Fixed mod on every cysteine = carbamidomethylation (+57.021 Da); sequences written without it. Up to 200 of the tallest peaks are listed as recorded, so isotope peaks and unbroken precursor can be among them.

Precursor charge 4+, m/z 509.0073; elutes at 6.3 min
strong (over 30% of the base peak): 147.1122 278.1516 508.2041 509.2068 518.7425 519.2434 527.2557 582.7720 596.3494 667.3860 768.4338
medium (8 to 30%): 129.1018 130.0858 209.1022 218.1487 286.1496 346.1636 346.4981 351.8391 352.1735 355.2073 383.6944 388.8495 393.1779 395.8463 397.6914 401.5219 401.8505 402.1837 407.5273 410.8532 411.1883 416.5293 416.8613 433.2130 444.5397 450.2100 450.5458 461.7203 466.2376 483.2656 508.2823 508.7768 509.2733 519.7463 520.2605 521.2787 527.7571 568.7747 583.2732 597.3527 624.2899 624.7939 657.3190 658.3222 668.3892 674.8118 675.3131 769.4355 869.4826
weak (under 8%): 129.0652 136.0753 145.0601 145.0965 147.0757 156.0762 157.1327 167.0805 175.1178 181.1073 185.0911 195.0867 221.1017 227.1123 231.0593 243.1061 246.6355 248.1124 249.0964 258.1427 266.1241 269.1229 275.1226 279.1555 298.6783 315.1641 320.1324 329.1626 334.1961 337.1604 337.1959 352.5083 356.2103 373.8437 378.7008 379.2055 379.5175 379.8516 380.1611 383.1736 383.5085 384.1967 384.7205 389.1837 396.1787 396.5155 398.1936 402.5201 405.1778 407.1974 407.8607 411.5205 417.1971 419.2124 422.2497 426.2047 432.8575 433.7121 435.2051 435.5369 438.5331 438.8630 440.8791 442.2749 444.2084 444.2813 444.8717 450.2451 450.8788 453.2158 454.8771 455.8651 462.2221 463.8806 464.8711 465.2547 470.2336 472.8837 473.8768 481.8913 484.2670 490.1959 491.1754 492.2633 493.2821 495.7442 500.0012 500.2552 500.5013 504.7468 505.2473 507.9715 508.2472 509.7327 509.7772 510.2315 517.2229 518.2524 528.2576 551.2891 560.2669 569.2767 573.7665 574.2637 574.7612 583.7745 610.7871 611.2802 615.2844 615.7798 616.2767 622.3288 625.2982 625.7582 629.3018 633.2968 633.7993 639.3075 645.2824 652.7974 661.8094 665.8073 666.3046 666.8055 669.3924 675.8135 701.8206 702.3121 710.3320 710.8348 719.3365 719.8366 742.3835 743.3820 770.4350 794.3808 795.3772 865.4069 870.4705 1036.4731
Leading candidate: ERPHHHAGNQTTALQHAK
Reliability: 0.99
Modified residues: none; Error: -4.8 ppm; Explained intensity: 48%; Backbone bonds with an ion: 15 of 17; Protein match: Nebulin (Neb, A0A571BF58); Position in protein: 5927-5944; Organism: Mus musculus; Order not shown by the fragments: E1-R2, P3-H4
Ions assigned: 129.0652 = int AG, 129.1018 = y1-H2O, 130.0858 = y1-NH3, 147.1122 = y1, 181.1073 = int HA-CO, 209.1022 = int HA, 218.1487 = y2, 243.1061 = int NQ, 266.1241 = int QH, 269.1229 = b2-NH3, 275.1226 = int HH, 286.1496 = b2, 298.6783 = y5^2+, 329.1626 = b5^2+, 334.1961 = y6^2+, 337.1604 = int QHA, 337.1959 = y3-H2O, 346.1636 = b9^3+, 346.4981 = b9^3+ M+1, 355.2073 = y3, 356.2103 = y3 M+1, 379.2055 = int LQH, 384.7205 = y7^2+, 388.8495 = b10^3+, 389.1837 = b10^3+ M+1, 397.6914 = b6^2+, 398.1936 = b6^2+ M+1, 433.2130 = b7^2+, 433.7121 = b7^2+ M+1, 450.2451 = int ALQH, 461.7203 = b8^2+, 462.2221 = b8^2+ M+1, 465.2547 = y4-H2O, 466.2376 = y4-NH3, 483.2656 = y4, 484.2670 = y4 M+1, 492.2633 = a4, 504.7468 = prec-NH3^4+, 518.7425 = b9^2+, 519.2434 = b9^2+ M+1, 519.7463 = b9^2+ M+2, 520.2605 = b4, 573.7665 = b10-H2O^2+, 574.2637 = b10-H2O^2+ M+1, 574.7612 = b10-H2O^2+ M+2, 582.7720 = b10^2+, 583.2732 = b10^2+ M+1, 583.7745 = b10^2+ M+2, 596.3494 = y5, 597.3527 = y5 M+1, 624.2899 = b11-H2O^2+, 624.7939 = b11-H2O^2+ M+1, 625.2982 = b11-H2O^2+ M+2, 633.2968 = b11^2+, 633.7993 = b11^2+ M+1, 639.3075 = b5-H2O, 657.3190 = b5, 658.3222 = b5 M+1, 667.3860 = y6, 668.3892 = y6 M+1, 669.3924 = y6 M+2, 674.8118 = b12-H2O^2+, 675.3131 = b12-H2O^2+ M+1, 675.8135 = b12-H2O^2+ M+2, 710.3320 = b13-H2O^2+, 710.8348 = b13-H2O^2+ M+1, 719.3365 = b13^2+, 719.8366 = b13^2+ M+1, 768.4338 = y7, 769.4355 = y7 M+1, 770.4350 = y7 M+2, 794.3808 = b6, 795.3772 = b6 M+1, 865.4069 = b7, 869.4826 = y8, 1036.4731 = b9

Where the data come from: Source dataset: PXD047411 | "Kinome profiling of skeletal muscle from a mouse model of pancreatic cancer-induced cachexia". Organism(s): Mus musculus. Recorded for this sample: strain: C57BL/6J; material: quadriceps muscle; extract: multiplexed kinase inhibitor bead enrichment. enzyme=trypsin. Acquisition: HCD on Q Exactive HF.